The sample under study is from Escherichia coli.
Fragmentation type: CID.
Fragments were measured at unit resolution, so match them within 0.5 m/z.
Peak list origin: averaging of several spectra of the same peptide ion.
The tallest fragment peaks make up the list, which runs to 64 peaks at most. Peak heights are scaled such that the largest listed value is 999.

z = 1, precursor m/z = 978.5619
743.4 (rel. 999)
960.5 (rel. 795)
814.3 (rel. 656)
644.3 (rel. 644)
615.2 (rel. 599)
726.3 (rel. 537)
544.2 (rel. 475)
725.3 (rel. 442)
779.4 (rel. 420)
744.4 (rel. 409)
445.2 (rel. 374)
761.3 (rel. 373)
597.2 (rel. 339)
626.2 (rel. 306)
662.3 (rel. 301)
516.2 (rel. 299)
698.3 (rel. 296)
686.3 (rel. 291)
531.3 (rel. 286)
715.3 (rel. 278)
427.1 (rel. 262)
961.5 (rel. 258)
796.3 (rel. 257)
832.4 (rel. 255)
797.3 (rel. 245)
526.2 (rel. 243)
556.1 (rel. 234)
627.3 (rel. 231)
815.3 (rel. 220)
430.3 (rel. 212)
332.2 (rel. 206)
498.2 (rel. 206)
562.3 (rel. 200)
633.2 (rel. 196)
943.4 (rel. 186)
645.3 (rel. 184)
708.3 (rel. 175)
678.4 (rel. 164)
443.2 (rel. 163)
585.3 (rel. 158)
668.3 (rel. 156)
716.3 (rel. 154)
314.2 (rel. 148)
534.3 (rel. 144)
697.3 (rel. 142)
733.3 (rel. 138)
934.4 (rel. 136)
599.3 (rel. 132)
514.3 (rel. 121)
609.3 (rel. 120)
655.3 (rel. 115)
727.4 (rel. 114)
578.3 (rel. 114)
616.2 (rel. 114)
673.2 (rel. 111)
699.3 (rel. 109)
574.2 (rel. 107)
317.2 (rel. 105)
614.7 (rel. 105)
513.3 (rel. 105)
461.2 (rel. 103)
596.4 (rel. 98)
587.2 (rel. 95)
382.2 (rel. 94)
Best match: AQTFTLVAK
Estimated probability: 0.99
Modifications: none
Chemical formula: C45H75N11O13
Protein: Thiol peroxidase (tpx, P0A862)
Organism: Escherichia coli
Peak identities: 317.2 is y3+, 430.3 is y4+, 513.3 is y5-H2O+, 531.3 is y5+ or b5-H2O+, 644.3 is b6-H2O+, 645.3 is b6-H2O+ isotope, 662.3 is b6+, 678.4 is y6+, 743.4 is b7-H2O+, 744.4 is b7-H2O+ isotope, 761.3 is b7+, 779.4 is y7+, 814.3 is b8-H2O+, 815.3 is b8-H2O+ isotope, 832.4 is b8+, 960.5 is precursor-H2O+